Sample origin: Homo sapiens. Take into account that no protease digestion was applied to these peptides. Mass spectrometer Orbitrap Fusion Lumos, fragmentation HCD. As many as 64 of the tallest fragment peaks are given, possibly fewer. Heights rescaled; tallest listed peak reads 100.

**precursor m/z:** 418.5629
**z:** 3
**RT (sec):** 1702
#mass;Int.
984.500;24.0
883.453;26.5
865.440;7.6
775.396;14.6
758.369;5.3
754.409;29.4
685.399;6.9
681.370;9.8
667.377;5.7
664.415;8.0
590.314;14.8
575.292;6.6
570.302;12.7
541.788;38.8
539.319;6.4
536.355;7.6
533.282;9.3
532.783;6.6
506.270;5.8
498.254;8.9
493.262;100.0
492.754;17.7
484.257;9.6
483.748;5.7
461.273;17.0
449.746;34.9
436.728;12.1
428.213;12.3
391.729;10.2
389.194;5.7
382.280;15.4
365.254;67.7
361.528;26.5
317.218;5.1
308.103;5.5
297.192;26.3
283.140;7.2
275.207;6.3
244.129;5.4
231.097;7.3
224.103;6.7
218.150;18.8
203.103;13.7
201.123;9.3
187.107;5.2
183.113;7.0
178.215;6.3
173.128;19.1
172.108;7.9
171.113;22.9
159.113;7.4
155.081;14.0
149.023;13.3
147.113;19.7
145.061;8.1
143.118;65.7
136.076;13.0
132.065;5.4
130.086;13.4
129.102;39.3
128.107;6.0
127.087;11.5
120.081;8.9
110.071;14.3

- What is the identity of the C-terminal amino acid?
  K, that is, lysine.

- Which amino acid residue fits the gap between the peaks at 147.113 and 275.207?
  The interval measures 128.094 and matches lysine (K), residue mass 128.095.

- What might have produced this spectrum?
  AVVTESQTYKK (near certain, 99%)

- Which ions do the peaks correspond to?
  143.118 -> a2, 129.102 -> y1-H2O, 754.409 -> y6, 883.453 -> y7, 984.500 -> y8, 171.113 -> b2, 147.113 -> y1, 492.754 -> y8 2+, 130.086 -> y1-NH3, 136.076 -> imm. Y, 533.282 -> y9-H2O 2+, 865.440 -> y7-H2O, 539.319 -> y4, 275.207 -> y2, 483.748 -> y8-H2O 2+, 667.377 -> y5

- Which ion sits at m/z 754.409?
  mz=754.409; ion=y6; description=the last 6 residues (SQTYKK), charge 1+

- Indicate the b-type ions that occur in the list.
  b2.